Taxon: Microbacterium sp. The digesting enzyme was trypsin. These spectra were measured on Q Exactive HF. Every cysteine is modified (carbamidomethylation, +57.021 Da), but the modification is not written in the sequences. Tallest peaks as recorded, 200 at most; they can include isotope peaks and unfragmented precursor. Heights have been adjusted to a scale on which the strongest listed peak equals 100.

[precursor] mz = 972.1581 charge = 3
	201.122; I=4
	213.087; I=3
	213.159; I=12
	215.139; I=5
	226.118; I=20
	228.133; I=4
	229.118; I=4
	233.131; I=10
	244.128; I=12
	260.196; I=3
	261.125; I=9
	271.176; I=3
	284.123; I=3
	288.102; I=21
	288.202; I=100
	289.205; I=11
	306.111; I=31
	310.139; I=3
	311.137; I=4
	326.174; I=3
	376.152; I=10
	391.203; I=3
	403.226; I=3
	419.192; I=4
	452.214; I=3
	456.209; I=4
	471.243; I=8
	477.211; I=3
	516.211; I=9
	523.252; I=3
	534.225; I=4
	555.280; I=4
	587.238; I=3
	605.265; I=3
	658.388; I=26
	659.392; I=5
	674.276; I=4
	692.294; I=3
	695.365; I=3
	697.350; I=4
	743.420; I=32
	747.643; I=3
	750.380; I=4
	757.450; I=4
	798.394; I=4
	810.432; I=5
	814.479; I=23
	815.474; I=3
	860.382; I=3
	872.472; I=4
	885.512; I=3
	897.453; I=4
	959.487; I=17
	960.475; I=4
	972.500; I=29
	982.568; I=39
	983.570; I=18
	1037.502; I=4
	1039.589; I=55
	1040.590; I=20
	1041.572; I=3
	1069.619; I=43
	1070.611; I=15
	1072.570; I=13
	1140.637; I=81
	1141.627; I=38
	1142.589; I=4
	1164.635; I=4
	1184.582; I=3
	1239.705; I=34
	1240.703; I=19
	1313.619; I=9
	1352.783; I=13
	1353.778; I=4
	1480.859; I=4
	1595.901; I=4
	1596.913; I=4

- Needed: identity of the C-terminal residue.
  Residue: arginine (R).

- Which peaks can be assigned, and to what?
  y2 +IR: 288.202
y3 +D: 403.226
y6 +GVV: 658.388
y7 +V: 757.450
y8 +G: 814.479
y9 +A: 885.512
y10 +P: 982.568
y11 +G: 1039.589
y12 +T: 1140.637
y13 +V: 1239.705
y14 +L: 1352.783
y15 +K: 1480.859
y16 +D: 1595.901
b3 +GTM(ox): 306.111
b4 +L: 419.192
b5 +D: 534.225
b6 +A: 605.265
b7 +S: 692.294
y2-17: 271.176
b3-18: 288.102
b5-18: 516.211
b6-18: 587.238
b7-18: 674.276
b9-18: 860.382
a4: 391.203
int(VT): 201.122
int(LV): 213.159
int(GPA): 226.118
int(AGV): 228.133
int(LD): 229.118
int(M(ox)L-28): 233.131
int(DK): 244.128
int(M(ox)L): 261.125
int(FY): 311.137
int(M(ox)LD): 376.152
y2 iso1: 289.205
y6 iso1: 659.392
y10 iso1: 983.570
y11 iso1: 1040.590
y13 iso1: 1240.703
y14 iso1: 1353.778
y16 iso1: 1596.913

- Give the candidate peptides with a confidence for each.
  GTM(ox)LDASSVFYMDKLVTGPAGVGVVDIR
Conf.: very strong

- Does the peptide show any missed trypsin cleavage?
  Cleavage did not occur after K14; the total is 1.

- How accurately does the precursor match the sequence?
  The theoretical m/z is 972.1611, which gives an error of -3.1 ppm.

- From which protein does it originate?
  Fructose-1,6-bisphosphatase (MTE01_21440, A0A4Y3QML8, Microbacterium testaceum), residues 122 to 149 (shared; other genes: 1).

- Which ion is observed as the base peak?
  m/z 288.202 corresponds to y2, i.e. the last 2 residues (IR), charge 1+.